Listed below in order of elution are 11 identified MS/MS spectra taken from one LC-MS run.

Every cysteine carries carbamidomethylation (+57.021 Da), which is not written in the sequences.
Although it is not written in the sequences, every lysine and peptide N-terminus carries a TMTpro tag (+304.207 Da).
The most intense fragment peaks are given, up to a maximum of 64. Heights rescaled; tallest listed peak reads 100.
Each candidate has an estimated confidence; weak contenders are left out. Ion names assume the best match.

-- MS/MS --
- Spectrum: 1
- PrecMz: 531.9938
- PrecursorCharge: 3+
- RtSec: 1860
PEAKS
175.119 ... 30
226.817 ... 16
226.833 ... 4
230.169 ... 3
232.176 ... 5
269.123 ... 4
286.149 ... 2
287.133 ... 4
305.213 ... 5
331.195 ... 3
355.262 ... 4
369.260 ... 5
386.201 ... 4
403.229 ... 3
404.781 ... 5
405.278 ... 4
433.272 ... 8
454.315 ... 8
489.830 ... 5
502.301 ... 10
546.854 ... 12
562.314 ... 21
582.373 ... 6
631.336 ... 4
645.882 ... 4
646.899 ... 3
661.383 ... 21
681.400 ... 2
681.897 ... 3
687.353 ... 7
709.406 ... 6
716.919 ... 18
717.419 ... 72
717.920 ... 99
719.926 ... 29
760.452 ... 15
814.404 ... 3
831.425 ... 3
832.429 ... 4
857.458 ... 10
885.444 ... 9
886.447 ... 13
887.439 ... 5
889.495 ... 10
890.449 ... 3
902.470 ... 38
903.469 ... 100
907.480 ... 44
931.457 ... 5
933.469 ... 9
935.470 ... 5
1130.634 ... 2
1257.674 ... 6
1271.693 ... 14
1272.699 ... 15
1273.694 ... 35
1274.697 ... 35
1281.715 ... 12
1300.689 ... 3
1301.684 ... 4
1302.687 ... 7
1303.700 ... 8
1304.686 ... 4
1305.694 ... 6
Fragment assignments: 175.119: y1 | 687.353: y6 | 857.458: y8 | 369.260: b1^2+ | 404.781: b2^2+ | 454.315: b3^2+ | 489.830: b4^2+ | 546.854: b5^2+ | 582.373: b6^2+ | 286.149: y2-17 | 305.213: whole tag
Leading candidate: KAVANAQQR
Estimated probability: 0.90
Residues whose order the peaks leave open: none

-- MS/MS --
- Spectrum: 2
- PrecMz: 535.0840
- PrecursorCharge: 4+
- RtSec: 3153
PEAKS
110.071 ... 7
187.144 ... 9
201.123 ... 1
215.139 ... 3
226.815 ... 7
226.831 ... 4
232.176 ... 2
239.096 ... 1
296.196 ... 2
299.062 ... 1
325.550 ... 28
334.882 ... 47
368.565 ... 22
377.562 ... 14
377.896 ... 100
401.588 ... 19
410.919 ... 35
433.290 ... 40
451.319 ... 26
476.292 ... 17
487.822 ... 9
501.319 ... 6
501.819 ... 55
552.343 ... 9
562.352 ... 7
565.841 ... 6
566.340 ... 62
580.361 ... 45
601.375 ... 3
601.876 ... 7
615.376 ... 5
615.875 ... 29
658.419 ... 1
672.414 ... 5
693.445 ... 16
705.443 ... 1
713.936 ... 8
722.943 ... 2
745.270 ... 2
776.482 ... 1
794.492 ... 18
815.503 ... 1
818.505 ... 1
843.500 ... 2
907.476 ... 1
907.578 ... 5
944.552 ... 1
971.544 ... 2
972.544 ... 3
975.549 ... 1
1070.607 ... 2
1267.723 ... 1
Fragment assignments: 451.319: y1 | 580.361: y2 | 693.445: y3 | 794.492: y4 | 907.578: y5 | 433.290: b3^2+ | 501.819: b4^2+ | 334.882: b4^3+ | 566.340: b5^2+ | 377.896: b5^3+ | 615.875: b6^2+ | 410.919: b6^3+ | 672.414: b7^2+ | 722.943: b8^2+ | 562.352: y2-18 | 776.482: y4-18 | 713.936: b8-18^2+ | 187.144: internal IT-28 | 215.139: internal IT | 110.071: H immonium
Leading candidate: KAGHEVITIEK
Estimated probability: 0.99
Residues whose order the peaks leave open: K1-G3

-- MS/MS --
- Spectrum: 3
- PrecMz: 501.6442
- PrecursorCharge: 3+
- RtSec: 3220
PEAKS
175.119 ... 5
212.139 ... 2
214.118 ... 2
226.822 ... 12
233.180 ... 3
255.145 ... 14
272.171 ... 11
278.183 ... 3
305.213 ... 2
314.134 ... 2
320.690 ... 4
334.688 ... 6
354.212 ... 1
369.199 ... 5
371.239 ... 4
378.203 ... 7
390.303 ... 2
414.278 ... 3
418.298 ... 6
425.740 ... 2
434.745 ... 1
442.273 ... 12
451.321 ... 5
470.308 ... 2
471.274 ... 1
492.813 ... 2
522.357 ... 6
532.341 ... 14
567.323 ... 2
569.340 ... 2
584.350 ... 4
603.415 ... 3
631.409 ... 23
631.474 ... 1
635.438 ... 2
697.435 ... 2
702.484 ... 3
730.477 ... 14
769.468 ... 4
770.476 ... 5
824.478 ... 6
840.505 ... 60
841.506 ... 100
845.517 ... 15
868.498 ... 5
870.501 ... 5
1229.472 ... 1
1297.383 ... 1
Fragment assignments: 451.321: y1 | 522.357: y2 | 635.438: y3 | 442.273: b1 | 334.688: b3^2+ | 378.203: b4^2+ | 434.745: b5^2+ | 369.199: b4-18^2+ | 425.740: b5-18^2+ | 414.278: a1 | 305.213: whole tag
Leading candidate: HPESLLAK
Estimated probability: 0.90
Residues whose order the peaks leave open: P2-E3

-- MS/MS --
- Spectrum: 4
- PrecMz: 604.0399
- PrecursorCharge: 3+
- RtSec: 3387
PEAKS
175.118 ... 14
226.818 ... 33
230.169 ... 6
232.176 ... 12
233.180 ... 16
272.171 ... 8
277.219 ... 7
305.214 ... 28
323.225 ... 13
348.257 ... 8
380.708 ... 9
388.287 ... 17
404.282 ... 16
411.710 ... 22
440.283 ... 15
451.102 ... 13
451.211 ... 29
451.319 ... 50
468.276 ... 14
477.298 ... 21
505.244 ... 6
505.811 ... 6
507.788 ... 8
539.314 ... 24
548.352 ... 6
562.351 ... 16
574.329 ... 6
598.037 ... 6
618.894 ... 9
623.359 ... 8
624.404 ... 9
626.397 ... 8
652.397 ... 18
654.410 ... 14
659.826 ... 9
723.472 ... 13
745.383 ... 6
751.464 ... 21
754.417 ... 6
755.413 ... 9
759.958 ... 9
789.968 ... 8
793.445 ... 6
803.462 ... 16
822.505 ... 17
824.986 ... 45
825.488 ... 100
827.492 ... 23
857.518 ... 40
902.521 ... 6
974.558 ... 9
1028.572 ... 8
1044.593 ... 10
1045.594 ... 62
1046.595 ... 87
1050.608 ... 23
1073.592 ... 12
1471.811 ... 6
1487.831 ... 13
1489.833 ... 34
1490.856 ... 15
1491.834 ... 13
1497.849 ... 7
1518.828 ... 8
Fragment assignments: 175.118: y1 | 574.329: y6 | 857.518: y9 | 1073.592: y11 | 477.298: b3^2+ | 505.811: b4^2+ | 562.351: b5^2+ | 618.894: b6^2+ | 654.410: b7^2+ | 759.958: b10-18^2+ | 598.037: prec-18^3+ | 305.214: whole tag
Leading candidate: KTDGIIAAASVR
Estimated probability: 0.90
Residues whose order the peaks leave open: T2-D3, A8-V11

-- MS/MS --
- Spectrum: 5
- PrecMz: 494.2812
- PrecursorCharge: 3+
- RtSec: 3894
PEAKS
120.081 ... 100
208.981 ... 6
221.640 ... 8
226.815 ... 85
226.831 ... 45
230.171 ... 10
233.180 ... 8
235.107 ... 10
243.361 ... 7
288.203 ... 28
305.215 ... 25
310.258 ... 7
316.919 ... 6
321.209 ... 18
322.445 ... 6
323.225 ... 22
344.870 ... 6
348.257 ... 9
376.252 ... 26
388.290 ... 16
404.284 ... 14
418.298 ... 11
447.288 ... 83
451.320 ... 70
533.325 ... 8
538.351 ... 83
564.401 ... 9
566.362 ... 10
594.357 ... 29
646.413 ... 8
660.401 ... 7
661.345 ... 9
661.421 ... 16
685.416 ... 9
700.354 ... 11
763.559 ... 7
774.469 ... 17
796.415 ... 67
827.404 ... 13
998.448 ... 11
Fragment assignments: 451.320: y1 | 538.351: y2 | 685.416: y3 | 376.252: b1 | 447.288: b2 | 594.357: b3 | 796.415: b5 | 348.257: a1 | 566.362: a3 | 235.107: internal FS | 120.081: F immonium | 305.215: whole tag
Leading candidate: AAFSDFSK
Estimated probability: 0.99
Residues whose order the peaks leave open: S4-D5

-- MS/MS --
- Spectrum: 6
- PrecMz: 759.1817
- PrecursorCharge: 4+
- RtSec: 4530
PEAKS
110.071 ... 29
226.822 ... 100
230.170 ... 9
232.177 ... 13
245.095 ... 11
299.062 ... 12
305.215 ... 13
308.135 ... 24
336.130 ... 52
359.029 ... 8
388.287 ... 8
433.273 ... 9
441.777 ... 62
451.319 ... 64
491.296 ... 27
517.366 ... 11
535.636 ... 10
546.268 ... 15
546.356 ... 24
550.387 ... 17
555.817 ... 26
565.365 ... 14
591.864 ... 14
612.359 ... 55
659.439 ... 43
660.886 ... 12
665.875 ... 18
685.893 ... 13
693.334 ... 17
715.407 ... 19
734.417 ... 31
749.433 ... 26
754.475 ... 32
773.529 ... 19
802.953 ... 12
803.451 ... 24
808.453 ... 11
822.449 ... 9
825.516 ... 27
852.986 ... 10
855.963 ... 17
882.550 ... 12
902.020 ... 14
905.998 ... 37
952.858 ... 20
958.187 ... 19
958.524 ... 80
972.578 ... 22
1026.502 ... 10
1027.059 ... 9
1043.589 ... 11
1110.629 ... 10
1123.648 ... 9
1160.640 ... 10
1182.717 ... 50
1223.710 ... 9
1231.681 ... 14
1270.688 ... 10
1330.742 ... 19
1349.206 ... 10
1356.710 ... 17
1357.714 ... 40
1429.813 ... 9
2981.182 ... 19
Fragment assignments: 226.822: y3^3+ | 882.550: y5 | 441.777: y5^2+ | 1160.640: y7 | 1231.681: y8 | 1330.742: y9 | 665.875: y9^2+ | 1429.813: y10 | 715.407: y10^2+ | 905.998: y13^2+ | 1027.059: y15^2+ | 491.296: b3^2+ | 1110.629: b4 | 555.817: b4^2+ | 1223.710: b5 | 612.359: b5^2+ | 660.886: b6^2+ | 734.417: b7^2+ | 802.953: b8^2+ | 535.636: b8^3+ | 902.020: b10^2+ | 110.071: H immonium | 305.215: whole tag
Leading candidate: KEDELPFHVVAYDFGAKR
Estimated probability: 0.99
Residues whose order the peaks leave open: K1-D3, Y12-D13, F14-G15, A16-R18

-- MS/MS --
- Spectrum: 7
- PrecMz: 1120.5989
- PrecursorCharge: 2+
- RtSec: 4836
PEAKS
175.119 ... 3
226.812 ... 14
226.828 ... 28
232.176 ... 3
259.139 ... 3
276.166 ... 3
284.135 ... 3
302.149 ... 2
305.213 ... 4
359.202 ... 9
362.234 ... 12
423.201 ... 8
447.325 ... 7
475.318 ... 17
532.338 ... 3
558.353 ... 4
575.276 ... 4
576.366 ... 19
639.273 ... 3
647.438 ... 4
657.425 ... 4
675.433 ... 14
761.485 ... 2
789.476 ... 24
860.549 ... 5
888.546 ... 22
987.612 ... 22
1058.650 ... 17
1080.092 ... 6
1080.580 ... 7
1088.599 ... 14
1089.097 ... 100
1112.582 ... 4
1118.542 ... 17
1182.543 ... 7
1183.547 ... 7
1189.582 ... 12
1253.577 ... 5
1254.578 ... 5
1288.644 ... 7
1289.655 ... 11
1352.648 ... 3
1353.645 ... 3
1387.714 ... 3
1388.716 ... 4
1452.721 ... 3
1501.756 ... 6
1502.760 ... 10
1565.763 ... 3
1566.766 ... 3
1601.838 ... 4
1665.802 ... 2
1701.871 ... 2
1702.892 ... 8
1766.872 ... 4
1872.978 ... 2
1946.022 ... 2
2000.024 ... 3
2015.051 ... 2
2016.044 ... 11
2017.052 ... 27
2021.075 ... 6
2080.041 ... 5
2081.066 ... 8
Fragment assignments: 175.119: y1 | 276.166: y2 | 423.201: y3 | 639.273: y5 | 1182.543: y10 | 1253.577: y11 | 1352.648: y12 | 1565.763: y14 | 362.234: b1 | 475.318: b2 | 576.366: b3 | 675.433: b4 | 789.476: b5 | 888.546: b6 | 987.612: b7 | 1058.650: b8 | 259.139: y2-17 | 359.202: y3-64 | 575.276: y5-64 | 1118.542: y10-64 | 1189.582: y11-64 | 1288.644: y12-64 | 1387.714: y13-64 | 1501.756: y14-64 | 1701.871: y16-64 | 558.353: b3-18 | 657.425: b4-18 | 447.325: a2 | 647.438: a4 | 761.485: a5 | 860.549: a6 | 1088.599: prec-64^2+ | 302.149: internal PGF | 305.213: whole tag | 1183.547: y10 M+1 | 1254.578: y11 M+1 | 1353.645: y12 M+1 | 1388.716: y13-64 M+1 | 1502.760: y14-64 M+1 | 1566.766: y14 M+1
Leading candidate: GITVNVVAPGFIETDM(ox)TR
Estimated probability: 0.99
Residues whose order the peaks leave open: P9-E13, T14-D15

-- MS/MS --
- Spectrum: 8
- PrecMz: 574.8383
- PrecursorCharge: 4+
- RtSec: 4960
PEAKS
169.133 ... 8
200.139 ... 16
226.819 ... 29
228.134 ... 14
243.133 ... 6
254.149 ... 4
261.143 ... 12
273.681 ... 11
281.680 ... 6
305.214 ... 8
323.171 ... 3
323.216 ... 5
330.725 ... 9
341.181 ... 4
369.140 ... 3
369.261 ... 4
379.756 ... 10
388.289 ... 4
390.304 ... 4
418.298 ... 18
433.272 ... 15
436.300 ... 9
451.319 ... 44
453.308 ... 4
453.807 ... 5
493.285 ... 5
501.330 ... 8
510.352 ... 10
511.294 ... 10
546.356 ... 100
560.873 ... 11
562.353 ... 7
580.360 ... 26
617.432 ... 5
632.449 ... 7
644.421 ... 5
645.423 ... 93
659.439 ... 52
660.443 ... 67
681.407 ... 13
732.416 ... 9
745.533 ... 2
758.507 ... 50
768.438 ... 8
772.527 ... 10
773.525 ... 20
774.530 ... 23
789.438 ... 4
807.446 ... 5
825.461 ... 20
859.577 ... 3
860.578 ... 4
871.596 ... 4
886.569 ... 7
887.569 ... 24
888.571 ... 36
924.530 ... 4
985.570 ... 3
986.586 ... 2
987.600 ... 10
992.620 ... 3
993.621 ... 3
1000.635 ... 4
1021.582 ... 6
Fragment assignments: 451.319: y1 | 580.360: y2 | 681.407: y3 | 768.438: y4 | 825.461: y5 | 924.530: y6 | 1021.582: y7 | 511.294: y7^2+ | 433.272: b2 | 546.356: b3 | 645.423: b4 | 758.507: b5 | 871.596: b6 | 1000.635: b7 | 562.353: y2-18 | 281.680: y2-18^2+ | 807.446: y5-18 | 617.432: a4 | 243.133: internal LE | 254.149: internal PVG | 341.181: internal SPVG | 305.214: whole tag
Leading candidate: GALVILESTSPVGSTEK
Estimated probability: 0.99
Residues whose order the peaks leave open: G1-A2, S8-S10

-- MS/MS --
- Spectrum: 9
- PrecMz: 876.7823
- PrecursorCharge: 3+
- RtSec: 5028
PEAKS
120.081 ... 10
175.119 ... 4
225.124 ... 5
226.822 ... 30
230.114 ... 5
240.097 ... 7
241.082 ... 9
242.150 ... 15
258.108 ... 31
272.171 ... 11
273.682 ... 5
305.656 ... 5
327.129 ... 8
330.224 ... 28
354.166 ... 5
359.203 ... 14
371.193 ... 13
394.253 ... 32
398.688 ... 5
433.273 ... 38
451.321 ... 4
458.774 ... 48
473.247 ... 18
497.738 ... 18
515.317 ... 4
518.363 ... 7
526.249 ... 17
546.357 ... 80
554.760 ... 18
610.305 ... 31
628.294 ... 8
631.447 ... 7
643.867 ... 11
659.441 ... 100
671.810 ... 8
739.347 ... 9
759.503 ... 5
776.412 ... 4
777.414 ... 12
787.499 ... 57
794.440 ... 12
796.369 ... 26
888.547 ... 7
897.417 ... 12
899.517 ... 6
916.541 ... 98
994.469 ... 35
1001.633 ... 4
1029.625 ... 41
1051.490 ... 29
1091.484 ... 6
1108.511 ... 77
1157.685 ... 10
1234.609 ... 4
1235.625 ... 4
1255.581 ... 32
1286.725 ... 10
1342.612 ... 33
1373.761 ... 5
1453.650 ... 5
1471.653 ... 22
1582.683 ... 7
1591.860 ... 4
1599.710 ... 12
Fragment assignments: 175.119: y1 | 272.171: y2 | 359.203: y3 | 473.247: y4 | 610.305: y5 | 305.656: y5^2+ | 739.347: y6 | 796.369: y7 | 398.688: y7^2+ | 897.417: y8 | 994.469: y9 | 497.738: y9^2+ | 1051.490: y10 | 526.249: y10^2+ | 1108.511: y11 | 554.760: y11^2+ | 1255.581: y12 | 628.294: y12^2+ | 1342.612: y13 | 671.810: y13^2+ | 1471.653: y14 | 1599.710: y15 | 433.273: b1 | 546.357: b2 | 659.441: b3 | 787.499: b4 | 916.541: b5 | 1029.625: b6 | 1157.685: b7 | 1286.725: b8 | 1373.761: b9 | 1091.484: y11-17 | 1453.650: y14-18 | 1582.683: y15-17 | 899.517: b5-17 | 518.363: a2 | 631.447: a3 | 759.503: a4 | 888.547: a5 | 1001.633: a6 | 230.114: internal QE-28 | 240.097: internal QE-18 | 242.150: internal LQ | 258.108: internal QE | 371.193: internal LQE | 120.081: F immonium
Leading candidate: QLLQELQESFGGPTGEHNSPR
Estimated probability: 0.99
Residues whose order the peaks leave open: none

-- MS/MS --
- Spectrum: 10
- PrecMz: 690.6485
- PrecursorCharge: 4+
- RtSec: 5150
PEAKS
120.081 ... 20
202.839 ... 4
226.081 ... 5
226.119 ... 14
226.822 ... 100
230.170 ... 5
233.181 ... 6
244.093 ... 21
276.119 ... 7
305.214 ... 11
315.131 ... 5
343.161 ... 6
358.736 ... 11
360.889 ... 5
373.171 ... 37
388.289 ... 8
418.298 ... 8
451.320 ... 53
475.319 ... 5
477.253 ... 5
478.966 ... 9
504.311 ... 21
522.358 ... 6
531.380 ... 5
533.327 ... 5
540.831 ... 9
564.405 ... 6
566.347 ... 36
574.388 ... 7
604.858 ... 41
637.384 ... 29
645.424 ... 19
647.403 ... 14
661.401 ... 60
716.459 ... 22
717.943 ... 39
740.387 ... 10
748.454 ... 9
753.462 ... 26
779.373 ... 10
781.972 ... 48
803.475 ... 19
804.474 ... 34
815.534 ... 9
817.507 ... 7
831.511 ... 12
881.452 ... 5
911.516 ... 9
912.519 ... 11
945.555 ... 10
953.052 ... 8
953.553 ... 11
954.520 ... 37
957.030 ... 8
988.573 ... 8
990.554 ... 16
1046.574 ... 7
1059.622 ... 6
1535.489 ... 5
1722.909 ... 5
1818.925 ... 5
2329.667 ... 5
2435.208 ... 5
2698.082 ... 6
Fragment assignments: 451.320: y1 | 566.347: y2 | 637.384: y3 | 418.298: b1 | 533.327: b2 | 540.831: b4^2+ | 604.858: b5^2+ | 661.401: b6^2+ | 717.943: b7^2+ | 753.462: b8^2+ | 781.972: b9^2+ | 831.511: b10^2+ | 953.052: b12^2+ | 988.573: b13^2+ | 477.253: y6-17^2+ | 244.093: internal DQ | 315.131: internal QDA | 343.161: internal VQD | 120.081: F immonium | 305.214: whole tag | 953.553: b12^2+ M+1
Leading candidate: LDKDQLIAGVQDAFADK
Estimated probability: 0.99
Residues whose order the peaks leave open: K3-D4, Q11-D12

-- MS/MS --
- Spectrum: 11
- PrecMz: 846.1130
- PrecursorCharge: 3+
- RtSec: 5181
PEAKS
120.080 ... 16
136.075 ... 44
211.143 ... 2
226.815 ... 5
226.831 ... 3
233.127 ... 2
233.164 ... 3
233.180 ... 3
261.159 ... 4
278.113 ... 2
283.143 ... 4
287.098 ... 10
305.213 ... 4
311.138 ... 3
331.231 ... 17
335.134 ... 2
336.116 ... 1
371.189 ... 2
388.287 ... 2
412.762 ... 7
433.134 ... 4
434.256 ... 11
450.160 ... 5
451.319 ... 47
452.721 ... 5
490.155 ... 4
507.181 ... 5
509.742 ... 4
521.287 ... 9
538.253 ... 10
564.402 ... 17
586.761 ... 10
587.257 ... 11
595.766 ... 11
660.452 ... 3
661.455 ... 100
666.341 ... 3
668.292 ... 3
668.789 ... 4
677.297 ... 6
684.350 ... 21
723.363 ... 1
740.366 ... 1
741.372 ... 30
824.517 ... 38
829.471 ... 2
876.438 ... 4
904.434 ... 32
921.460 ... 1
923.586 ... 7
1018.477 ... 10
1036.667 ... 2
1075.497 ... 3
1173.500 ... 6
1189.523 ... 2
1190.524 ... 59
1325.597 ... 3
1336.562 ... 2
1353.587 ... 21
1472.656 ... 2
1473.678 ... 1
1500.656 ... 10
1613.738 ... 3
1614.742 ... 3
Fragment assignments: 451.319: y1 | 564.402: y2 | 661.455: y3 | 331.231: y3^2+ | 824.517: y4 | 412.762: y4^2+ | 923.586: y5 | 1036.667: y6 | 434.256: b1 | 521.287: b2 | 684.350: b3 | 741.372: b4 | 904.434: b5 | 1018.477: b6 | 1075.497: b7 | 1190.524: b8 | 1353.587: b9 | 1500.656: b10 | 1613.738: b11 | 666.341: b3-18 | 723.363: b4-18 | 1173.500: b8-17 | 1336.562: b9-17 | 876.438: a5 | 1325.597: a9 | 1472.656: a10 | 211.143: internal PI | 233.164: internal FL-28 | 261.159: internal FL | 278.113: internal YN | 283.143: internal YF-28 | 287.098: internal NGD | 311.138: internal YF | 335.134: internal GYN | 336.116: internal GDY | 450.160: internal YNGD | 120.080: F immonium | 136.075: Y immonium | 305.213: whole tag | 1614.742: b11 M+1
Leading candidate: ESYGYNGDYFLVYPIK
Estimated probability: 0.99
Residues whose order the peaks leave open: none

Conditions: The peptides come from proteins digested with trypsin. Source instrument: Orbitrap Fusion Lumos.